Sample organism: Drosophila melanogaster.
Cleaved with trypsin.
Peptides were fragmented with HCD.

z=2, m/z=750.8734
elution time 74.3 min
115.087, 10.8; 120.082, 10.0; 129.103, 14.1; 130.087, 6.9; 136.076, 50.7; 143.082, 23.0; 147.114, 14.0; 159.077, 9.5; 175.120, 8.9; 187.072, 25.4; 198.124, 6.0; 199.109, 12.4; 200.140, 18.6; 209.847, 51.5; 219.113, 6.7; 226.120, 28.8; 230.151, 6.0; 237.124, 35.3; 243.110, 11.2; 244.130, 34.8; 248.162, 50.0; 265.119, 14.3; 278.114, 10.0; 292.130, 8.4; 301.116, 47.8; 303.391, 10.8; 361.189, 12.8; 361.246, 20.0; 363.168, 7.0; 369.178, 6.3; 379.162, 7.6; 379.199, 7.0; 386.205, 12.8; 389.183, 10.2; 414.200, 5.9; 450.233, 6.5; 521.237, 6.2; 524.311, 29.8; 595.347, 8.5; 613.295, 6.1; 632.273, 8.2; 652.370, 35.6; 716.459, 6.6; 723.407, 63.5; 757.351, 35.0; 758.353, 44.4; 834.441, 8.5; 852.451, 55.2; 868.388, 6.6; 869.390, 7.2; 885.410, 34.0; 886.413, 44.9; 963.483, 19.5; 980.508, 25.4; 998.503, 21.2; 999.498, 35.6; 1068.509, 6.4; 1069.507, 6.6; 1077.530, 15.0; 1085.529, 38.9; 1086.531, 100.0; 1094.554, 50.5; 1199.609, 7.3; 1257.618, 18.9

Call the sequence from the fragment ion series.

Given a precursor m/z of 750.8734 and a charge of 2+, the neutral mass equals 1499.732 Da.

The y series is read from the C-terminus and starts from water plus a proton (19.018):
y1 147.114: +128.096 = K
y2 248.162: +101.048 = T
y3 361.246: +113.084 = L/I
y4 524.311: +163.065 = Y
y5 595.347: +71.036 = A
y6 652.370: +57.023 = G
y7 723.407: +71.037 = A
y8 852.451: +129.044 = E
y9 980.508: +128.057 = Q
y10 1094.554: +114.046 = N
y11 1257.618: +163.064 = Y
End of the y ladder to MH+: 243.12 = tentatively D + K, or R + S, order unknown

b ladder, starting at 1.007 for a proton, read from the N-terminus:
b2 143.082: +142.075 = tentatively A + A
b3 244.130: +101.048 = T
b5 521.237: +277.107 = tentatively N + Y, order unknown

These steps get as far as [142.075]TYNQEAGAYLTK, leaving the gaps open. L is written for L/I.

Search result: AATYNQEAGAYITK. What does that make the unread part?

- AA: calculated 142.074, observed 142.075
Its calculated mass is 1499.726 Da, and the precursor gives 1499.732.

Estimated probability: 99%
Peaks accounted for:
115.087 a2
129.103 y1-H2O
130.087 y1-NH3
136.076 imm. Y
143.082 b2
147.114 y1
226.120 b3-H2O
230.151 y2-H2O
237.124 internal-TY-CO
243.110 internal-NQ
244.130 b3
248.162 y2
265.119 internal-TY
278.114 internal-YN
292.130 internal-GAY
361.246 y3
363.168 internal-AGAY
379.162 internal-TYN
389.183 b4-H2O
521.237 b5
524.311 y4
595.347 y5
632.273 b6-NH3
652.370 y6
723.407 y7
834.441 y8-H2O
852.451 y8
963.483 y9-NH3
980.508 y9
1077.530 y10-NH3
1094.554 y10
1257.618 y11